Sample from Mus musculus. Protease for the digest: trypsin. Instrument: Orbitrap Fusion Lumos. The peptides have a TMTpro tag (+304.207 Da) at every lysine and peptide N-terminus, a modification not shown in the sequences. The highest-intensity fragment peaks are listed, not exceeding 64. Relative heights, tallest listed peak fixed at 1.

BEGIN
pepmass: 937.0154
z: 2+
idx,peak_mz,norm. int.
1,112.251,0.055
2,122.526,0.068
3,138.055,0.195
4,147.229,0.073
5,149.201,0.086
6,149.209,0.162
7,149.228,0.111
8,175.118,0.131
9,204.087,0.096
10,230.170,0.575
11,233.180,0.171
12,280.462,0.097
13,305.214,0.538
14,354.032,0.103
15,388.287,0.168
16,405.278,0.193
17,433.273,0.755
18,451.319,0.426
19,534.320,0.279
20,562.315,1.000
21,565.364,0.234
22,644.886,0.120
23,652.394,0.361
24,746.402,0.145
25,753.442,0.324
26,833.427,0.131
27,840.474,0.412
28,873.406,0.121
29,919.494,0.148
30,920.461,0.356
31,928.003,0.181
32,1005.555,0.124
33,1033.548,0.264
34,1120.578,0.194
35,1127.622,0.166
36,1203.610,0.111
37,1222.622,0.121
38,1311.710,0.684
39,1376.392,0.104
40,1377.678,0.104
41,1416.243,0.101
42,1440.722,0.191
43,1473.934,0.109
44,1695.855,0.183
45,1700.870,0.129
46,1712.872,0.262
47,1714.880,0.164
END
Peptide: QEPSSSLSTSNK (confidence 99%)
Modifications: only the fixed ones
Calculated monoisotopic mass: 1872.0086 Da
Protein: Tyrosine-protein phosphatase non-receptor type 13 (Ptpn13, Q64512)
Position in protein: 1328-1339
Protein's organism: Mus musculus
Precursor neutral mass: 1872.016 Da
Annotation: whole tag (305.214); a1 (405.278); b1 (433.273); y1 (451.319); a2 (534.320); b2 (562.315); y2 (565.364); y3 (652.394); b4 (746.402); y4 (753.442); b5 (833.427); y5 (840.474); b6 (920.461); p-H2O++ (928.003); a7 (1005.555); b7 (1033.548); b8 (1120.578); y8 (1127.622); b9-H2O (1203.610); y10 (1311.710)